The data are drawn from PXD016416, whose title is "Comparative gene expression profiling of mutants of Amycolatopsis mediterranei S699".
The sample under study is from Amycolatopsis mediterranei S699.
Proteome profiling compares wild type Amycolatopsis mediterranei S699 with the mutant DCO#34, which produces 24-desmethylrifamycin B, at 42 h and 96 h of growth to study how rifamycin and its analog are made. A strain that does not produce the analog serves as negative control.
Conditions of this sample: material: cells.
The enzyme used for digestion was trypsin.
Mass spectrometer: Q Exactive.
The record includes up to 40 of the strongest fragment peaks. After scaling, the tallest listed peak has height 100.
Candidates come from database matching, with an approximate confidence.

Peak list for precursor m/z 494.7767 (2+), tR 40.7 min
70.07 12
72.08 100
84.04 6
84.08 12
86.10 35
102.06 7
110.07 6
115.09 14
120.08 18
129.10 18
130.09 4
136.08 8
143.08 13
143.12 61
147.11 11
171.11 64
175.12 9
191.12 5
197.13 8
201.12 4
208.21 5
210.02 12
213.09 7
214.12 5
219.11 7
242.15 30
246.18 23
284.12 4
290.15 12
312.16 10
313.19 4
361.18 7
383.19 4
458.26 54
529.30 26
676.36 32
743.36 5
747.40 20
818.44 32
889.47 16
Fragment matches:
  147.11 y1 +K
  246.18 y2 +V
  458.26 y4 +PD
  529.30 y5 +A
  676.36 y6 +F
  747.40 y7 +A
  818.44 y8 +A
  889.47 y9 +A
  171.11 b2 +VA
  242.15 b3 +A
  313.19 b4 +A
  743.36 b8
  129.10 y1-H2O
  130.09 y1-NH3
  143.12 a2
  115.09 internal AA-CO
  143.08 internal AA
  191.12 internal AF-CO
  213.09 internal PD
  214.12 internal AAA
  219.11 internal AF
  284.12 internal APD
  290.15 internal AAF
  312.16 internal PDV
  361.18 internal AAAF
  383.19 internal APDV
  70.07 imm. P
  72.08 imm. V
  84.08 imm. K-NH3
  120.08 imm. F
Match: VAAAFAPDVK, probability 99%
Molecular formula: C46H73N11O13
Calculated monoisotopic mass: 987.5389 Da
Mass error: -0.1 ppm
Bond coverage: 8 of 9
Protein match: Peptidase/hydrolase (RAM_39340, A0A9R0UCZ7)
Position in protein: 367-376
Protein's organism: Amycolatopsis mediterranei
Order not fixed by the main ion series: P7-D8